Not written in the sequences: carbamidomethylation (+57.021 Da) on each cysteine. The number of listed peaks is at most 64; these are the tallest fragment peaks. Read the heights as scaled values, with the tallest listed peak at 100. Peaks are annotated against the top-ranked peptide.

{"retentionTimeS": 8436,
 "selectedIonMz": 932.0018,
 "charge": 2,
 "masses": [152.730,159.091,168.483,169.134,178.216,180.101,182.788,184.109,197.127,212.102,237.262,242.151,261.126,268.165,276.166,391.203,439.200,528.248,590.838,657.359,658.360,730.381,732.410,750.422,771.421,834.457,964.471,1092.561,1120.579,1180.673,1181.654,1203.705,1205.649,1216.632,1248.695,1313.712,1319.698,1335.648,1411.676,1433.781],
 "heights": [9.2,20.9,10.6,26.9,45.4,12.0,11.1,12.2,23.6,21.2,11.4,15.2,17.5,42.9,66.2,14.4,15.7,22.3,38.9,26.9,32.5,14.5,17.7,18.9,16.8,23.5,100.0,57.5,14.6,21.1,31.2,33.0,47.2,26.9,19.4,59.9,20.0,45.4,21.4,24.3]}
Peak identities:
  276.17 y2
  964.47 y8
  1092.56 y9
  1205.65 y10
  197.13 b2
  268.17 b3
  658.36 b6
  528.25 b5-NH3
  169.13 a2
Best candidate: PVAYNLIKPFLSEDTR
Probability: 0.90
Modified residues: none
Calculated monoisotopic mass: 1861.9938 Da
Error: -2.5 ppm
Share of listed intensity explained: 38%
Protein match: SEC14-like protein 2 (SEC14L2, O76054)
Location: 199-214
Taxon: Homo sapiens
Precursor neutral mass: 1861.989 Da
Stretches of unproven order: P1-V2, Y4-L6, P9-D14, T15-R16

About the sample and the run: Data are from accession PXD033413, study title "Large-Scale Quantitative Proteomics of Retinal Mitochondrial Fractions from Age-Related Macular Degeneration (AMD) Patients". The sample material stems from Homo sapiens. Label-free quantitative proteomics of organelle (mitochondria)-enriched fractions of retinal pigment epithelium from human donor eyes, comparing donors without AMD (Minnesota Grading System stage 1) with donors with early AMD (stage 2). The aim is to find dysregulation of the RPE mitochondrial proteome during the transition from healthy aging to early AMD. Experimental condition: material: retinal pigment epithelium, organelle-enriched fraction; clinical group: no AMD (Minnesota Grading System stage 1). For digestion, trypsin was used. Mass spectrometer: Orbitrap Fusion Lumos.